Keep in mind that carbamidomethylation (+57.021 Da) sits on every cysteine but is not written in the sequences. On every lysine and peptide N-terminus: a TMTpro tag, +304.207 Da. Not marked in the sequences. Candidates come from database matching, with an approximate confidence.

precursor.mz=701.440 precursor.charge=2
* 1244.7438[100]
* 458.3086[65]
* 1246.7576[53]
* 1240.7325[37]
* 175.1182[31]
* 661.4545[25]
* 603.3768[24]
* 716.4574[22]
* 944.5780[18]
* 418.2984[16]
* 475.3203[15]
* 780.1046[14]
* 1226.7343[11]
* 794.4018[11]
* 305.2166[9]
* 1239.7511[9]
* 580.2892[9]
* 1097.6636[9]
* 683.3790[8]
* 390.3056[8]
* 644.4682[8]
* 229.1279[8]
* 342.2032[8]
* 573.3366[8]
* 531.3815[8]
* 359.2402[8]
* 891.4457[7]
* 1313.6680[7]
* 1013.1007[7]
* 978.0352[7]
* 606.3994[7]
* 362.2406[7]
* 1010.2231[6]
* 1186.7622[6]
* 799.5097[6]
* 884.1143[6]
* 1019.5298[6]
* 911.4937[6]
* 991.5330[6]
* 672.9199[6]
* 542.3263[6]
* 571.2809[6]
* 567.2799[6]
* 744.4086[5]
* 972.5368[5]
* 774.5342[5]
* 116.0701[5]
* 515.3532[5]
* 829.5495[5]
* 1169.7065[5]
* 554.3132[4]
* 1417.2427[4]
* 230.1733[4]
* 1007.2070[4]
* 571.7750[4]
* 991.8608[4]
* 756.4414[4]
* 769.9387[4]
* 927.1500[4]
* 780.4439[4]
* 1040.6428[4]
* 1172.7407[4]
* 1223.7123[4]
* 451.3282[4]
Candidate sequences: {"GLQLLDVLAR": "99%"}
Mods: only the fixed ones | Molecular formula: C57[13C]7H113N15[15N]2O17 | Bonds covered: 8 of 9 | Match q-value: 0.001 | Protein: Inverted formin-2 (INF2, Q27J81)
Annotated peaks:
y1 +R	175.1182
y3 +LA	359.2402
y4 +V	458.3086
y5 +D	573.3366
y7 +LL	799.5097
y9 +LQ	1040.6428
b1 +G	362.2406
b2 +L	475.3203
b3 +Q	603.3768
b4 +L	716.4574
b5 +L	829.5495
b6 +D	944.5780
y2-NH3	229.1279
LLD internal	342.2032
intact tag	305.2166

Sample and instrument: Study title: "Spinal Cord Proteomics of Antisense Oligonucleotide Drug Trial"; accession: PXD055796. This one is from Homo sapiens. Sample details: run type: fraction series; material: spinal cord tissue; extract: high-pH reversed-phase peptide fraction; fraction: 24. Digestion protease: trypsin. Spectra were acquired by HCD fragmentation; the instrument was Orbitrap Astral.